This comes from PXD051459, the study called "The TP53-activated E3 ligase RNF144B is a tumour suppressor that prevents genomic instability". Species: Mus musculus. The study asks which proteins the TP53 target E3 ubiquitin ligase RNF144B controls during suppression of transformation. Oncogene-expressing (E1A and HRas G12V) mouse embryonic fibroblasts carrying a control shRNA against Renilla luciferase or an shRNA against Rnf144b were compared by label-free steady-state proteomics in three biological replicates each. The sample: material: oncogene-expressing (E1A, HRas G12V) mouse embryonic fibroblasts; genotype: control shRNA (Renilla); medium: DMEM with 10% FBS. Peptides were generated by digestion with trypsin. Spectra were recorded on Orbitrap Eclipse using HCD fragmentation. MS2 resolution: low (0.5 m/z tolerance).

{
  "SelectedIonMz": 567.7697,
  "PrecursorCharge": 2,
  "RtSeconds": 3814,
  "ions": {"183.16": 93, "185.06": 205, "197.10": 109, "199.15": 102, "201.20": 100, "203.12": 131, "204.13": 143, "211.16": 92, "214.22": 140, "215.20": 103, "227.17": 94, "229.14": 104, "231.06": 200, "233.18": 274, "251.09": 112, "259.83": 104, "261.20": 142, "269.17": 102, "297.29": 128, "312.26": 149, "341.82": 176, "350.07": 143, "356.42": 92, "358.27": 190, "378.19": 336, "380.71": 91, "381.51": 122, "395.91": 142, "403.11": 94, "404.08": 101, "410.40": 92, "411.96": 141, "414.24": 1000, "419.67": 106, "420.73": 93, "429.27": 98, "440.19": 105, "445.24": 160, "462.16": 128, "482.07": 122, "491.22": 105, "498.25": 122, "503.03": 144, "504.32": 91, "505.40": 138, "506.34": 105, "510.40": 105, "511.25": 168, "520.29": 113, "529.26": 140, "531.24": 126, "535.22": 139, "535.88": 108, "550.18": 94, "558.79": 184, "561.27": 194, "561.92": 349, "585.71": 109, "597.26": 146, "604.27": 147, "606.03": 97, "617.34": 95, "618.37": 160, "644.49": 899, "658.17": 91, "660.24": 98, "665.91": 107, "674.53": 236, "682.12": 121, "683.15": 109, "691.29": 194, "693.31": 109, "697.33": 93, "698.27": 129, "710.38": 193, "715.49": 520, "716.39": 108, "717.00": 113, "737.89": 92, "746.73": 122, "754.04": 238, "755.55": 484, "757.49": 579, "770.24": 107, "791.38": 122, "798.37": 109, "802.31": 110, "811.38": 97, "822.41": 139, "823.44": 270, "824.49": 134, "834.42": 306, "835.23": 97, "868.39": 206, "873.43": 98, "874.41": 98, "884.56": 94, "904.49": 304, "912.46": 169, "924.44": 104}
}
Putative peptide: DDFIDDPGLK, secure
Modified residues: none | Precursor error: +0.7 ppm | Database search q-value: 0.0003 | Species: Mus musculus | Measured neutral mass: 1133.525 Da | Order not shown by the fragments: P7-K10
Annotation:
* 414.24 = y4+
* 644.49 = y6+
* 757.49 = y7+
* 378.19 = b3+
* 904.49 = y8+
* 231.06 = b2+
* 558.79 = p-H2O++
* 350.07 = a3+
* 529.26 = y5+
* 203.12 = a2+
* 491.22 = b4+